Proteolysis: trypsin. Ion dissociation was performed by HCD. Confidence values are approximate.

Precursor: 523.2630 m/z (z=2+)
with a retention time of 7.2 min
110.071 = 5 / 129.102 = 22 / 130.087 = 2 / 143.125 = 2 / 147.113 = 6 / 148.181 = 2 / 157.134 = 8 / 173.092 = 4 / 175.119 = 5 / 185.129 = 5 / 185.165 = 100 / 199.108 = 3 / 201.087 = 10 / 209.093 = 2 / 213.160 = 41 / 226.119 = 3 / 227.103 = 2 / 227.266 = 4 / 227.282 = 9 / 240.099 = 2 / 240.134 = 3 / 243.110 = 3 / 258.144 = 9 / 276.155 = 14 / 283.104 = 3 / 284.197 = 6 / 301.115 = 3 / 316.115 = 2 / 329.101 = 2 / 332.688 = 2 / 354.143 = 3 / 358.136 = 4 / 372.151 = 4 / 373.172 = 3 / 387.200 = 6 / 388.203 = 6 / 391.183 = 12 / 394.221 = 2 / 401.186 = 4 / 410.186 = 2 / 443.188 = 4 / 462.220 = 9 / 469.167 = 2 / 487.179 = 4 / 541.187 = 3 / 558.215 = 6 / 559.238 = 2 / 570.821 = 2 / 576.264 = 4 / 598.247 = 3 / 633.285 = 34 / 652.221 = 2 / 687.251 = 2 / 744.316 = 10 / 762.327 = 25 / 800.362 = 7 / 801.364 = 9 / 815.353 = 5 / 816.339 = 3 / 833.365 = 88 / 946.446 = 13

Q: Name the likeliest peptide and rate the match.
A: VLAEGNADEK
Conf.: 99%

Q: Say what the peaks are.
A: 129.102 is y1-H2O; 130.087 is y1-NH3; 147.113 is y1; 157.134 is LA-CO internal; 173.092 is AE-CO internal; 185.129 is LA internal; 185.165 is a2; 201.087 is AE internal; 213.160 is b2; 243.110 is GNA internal; 258.144 is y2-H2O; 276.155 is y2; 283.104 is EGN-H2O internal; 284.197 is b3; 301.115 is EGN internal; 316.115 is ADE internal; 358.136 is GNAD internal; 372.151 is AEGN internal; 373.172 is y3-H2O; 391.183 is y3; 462.220 is y4; 559.238 is y5-NH3; 576.264 is y5; 633.285 is y6; 744.316 is y7-H2O; 762.327 is y7; 815.353 is y8-H2O; 816.339 is y8-NH3; 833.365 is y8; 946.446 is y9

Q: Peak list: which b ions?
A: b2 and b3.